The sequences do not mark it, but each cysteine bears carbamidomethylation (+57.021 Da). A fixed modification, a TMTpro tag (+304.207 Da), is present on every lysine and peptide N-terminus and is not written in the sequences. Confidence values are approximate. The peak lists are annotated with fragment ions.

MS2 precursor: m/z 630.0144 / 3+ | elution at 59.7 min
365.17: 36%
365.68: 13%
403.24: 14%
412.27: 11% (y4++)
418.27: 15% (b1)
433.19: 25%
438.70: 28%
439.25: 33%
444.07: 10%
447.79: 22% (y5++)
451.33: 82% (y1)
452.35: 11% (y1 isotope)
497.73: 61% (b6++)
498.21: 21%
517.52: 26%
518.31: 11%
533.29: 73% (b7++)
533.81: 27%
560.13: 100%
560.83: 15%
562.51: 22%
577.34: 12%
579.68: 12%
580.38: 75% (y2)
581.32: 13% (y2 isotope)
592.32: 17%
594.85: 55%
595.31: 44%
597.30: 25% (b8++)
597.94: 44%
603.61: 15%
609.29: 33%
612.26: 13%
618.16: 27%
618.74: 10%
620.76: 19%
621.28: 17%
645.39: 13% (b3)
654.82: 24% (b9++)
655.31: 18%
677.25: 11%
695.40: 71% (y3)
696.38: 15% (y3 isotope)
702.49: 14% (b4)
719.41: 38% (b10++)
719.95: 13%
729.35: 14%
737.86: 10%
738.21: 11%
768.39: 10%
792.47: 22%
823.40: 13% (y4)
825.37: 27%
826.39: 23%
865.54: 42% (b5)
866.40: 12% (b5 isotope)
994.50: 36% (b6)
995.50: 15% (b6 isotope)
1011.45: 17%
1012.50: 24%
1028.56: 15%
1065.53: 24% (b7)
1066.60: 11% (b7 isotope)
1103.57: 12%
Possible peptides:
1. IVQGYEAQDEK | secure
Modified residues: only the fixed ones; Chemical formula: C71[13C]14H136N16[15N]4O27; Mass error: -1.1 ppm; Protein: DNA-directed RNA polymerase subunit beta' (rpoC, A0A291QEE4); Location: 740-750; Specificity: one end was not made by the enzyme

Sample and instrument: The biological material was derived from Streptomyces formicae. Recorded for this sample: material: whole-cell biomass; medium: SFM agar; time: 5 days growth. Digestion protease: trypsin. The peptide ions were fragmented by CID; the mass spectrometer was Orbitrap Eclipse. MS2 resolution: low (0.5 m/z tolerance).